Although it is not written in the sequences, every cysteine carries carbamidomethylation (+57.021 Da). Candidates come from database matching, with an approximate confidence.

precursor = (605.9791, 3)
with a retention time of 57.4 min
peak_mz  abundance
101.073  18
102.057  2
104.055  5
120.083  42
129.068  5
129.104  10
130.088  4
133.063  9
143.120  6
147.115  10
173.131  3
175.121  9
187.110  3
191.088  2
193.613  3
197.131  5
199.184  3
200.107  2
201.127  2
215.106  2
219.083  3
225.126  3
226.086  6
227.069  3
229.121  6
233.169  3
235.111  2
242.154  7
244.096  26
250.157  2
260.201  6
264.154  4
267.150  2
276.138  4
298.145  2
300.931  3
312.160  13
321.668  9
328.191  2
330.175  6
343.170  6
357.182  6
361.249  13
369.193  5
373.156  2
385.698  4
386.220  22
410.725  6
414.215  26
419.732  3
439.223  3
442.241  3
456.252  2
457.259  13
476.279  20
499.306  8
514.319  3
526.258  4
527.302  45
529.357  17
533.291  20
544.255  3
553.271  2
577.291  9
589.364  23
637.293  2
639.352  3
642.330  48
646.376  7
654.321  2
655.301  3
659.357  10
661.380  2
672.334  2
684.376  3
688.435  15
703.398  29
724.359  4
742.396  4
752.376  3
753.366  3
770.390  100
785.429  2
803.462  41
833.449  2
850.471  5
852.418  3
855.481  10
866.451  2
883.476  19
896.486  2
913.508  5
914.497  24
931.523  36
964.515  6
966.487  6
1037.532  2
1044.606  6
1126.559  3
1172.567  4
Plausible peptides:
1. KMSMVFQNFGLFPNR [confident, 99%]
Chemical formula: C83H126N22O20S2
Theoretical neutral mass: 1814.8960 Da
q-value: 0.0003
Measured neutral mass: 1814.915 Da
Residues the ladder does not order: K1-V5, P13-N14
Annotated peaks: {"770.39": "y13-NH3++", "642.33": "b11++", "120.08": "F immonium", "703.40": "y6", "386.22": "y3", "533.29": "y4", "101.07": "Q immonium", "577.29": "b5", "175.12": "y1", "646.38": "y5", "964.52": "y8", "850.47": "y7", "104.06": "M immonium", "369.19": "y3-NH3", "724.36": "b6", "852.42": "b7", "193.61": "y3++", "267.15": "y4++", "833.45": "y7-NH3"}
Further peaks fit a co-eluting peptide: RGEAIDQIQDVIDTIK, charge 3, m/z 605.33; its peaks: y1 147.12, y2 260.20, y3 361.25, b4 414.22, y4 476.28, b5 527.30, y5 589.36, y6 688.44, y7 803.46, b8 883.48, y8 931.52, y9 1044.61, b10 1126.56

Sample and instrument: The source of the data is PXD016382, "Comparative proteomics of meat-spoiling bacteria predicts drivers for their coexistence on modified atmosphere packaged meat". The sample: material: bacterial cells; medium: meat simulation medium; time: exponential growth phase. The enzyme used for digestion was trypsin. Fragmentation by HCD; spectra measured on Q Exactive HF-X.